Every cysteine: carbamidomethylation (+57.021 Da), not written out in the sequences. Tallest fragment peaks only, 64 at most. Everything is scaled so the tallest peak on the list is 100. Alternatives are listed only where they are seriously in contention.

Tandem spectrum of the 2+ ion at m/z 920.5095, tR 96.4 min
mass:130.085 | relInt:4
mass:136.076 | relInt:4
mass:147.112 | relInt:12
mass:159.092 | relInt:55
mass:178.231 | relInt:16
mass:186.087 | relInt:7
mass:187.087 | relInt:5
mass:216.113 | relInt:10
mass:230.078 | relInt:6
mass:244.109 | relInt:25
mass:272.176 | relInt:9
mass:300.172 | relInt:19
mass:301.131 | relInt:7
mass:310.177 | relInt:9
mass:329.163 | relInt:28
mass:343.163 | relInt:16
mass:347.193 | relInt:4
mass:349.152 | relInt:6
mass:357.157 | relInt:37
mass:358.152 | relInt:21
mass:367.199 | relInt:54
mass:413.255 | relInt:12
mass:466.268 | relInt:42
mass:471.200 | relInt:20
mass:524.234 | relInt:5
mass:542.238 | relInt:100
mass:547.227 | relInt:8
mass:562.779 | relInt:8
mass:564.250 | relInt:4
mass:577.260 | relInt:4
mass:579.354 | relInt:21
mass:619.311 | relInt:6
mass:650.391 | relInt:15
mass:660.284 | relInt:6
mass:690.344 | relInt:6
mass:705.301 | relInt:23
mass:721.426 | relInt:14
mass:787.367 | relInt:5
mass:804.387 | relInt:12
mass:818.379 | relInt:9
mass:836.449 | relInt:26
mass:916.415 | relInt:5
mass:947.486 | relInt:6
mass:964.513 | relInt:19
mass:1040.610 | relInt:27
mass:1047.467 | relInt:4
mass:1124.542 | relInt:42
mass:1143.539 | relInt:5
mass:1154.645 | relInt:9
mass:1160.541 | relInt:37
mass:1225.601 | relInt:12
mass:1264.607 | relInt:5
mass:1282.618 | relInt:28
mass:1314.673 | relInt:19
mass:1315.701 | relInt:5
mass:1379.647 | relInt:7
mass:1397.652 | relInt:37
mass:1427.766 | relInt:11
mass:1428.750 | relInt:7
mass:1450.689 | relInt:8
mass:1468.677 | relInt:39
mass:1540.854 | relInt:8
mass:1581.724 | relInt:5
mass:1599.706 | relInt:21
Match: WLLLCNPGLAELIAEK
Probability: 90%
Modifications: only the fixed ones
Molecular formula: C85H138N20O23S
Share of listed intensity explained: 18%
Backbone bonds with an ion: 7 of 15
Neutral mass: 1839.004 Da
Residues whose order the peaks leave open: W1-L2, P7-I13, A14-E15
Assigned peaks:
130.085: y1-NH3
147.112: y1
159.092: immonium W
272.176: a2
300.172: b2
347.193: y3
413.255: b3
1040.610: y10
1154.645: y11
1314.673: y12
1427.766: y13
1540.854: y14

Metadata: Cleavage enzyme: trypsin. Peptides were fragmented with HCD and the spectra were recorded on Orbitrap Fusion Lumos.